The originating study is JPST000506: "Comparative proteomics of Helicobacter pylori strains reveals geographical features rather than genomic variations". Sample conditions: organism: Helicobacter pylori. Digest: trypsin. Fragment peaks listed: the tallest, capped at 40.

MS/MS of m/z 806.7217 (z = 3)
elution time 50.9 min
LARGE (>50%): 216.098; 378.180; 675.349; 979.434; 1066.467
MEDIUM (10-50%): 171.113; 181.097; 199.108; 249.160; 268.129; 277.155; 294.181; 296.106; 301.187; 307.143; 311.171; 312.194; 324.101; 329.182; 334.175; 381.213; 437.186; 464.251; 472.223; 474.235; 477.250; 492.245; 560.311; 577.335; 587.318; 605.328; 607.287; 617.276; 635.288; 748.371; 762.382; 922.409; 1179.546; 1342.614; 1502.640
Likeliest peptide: SAGIYIPTIC[+57.0215]YLSGC[+57.0215]SPTVAC[+57.0215]K, 99%
Molecular formula: C105H168N26O33S3
Monoisotopic mass: 2417.1429 Da
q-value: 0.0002
Ions assigned: y10 = 1066.47, y6 = 675.35, y3 = 378.18, y9 = 979.43, b3 = 216.10, a4 = 301.19, y2 = 307.14, b5 = 492.25, y7 = 762.38, b4 = 329.18, b5-18 = 474.24, b4-18 = 311.17, y11 = 1179.55, internal PT-18 = 181.10, b6 = 605.33, a5 = 464.25, y8 = 922.41, internal PT = 199.11, internal IPT-18 = 294.18, internal IC[+57.0215]Y = 437.19, y4 = 477.25, internal PTIC[+57.0215] = 472.22, internal IY-28 = 249.16, a6 = 577.34, internal PTIC[+57.0215]YL = 748.37, internal PTIC[+57.0215]Y = 635.29, y13 = 1502.64, y12 = 1342.61, b6-18 = 587.32, internal GIY = 334.18, internal C[+57.0215]Y = 324.10, internal IPT = 312.19, internal C[+57.0215]Y-28 = 296.11, internal IY = 277.16, internal GI = 171.11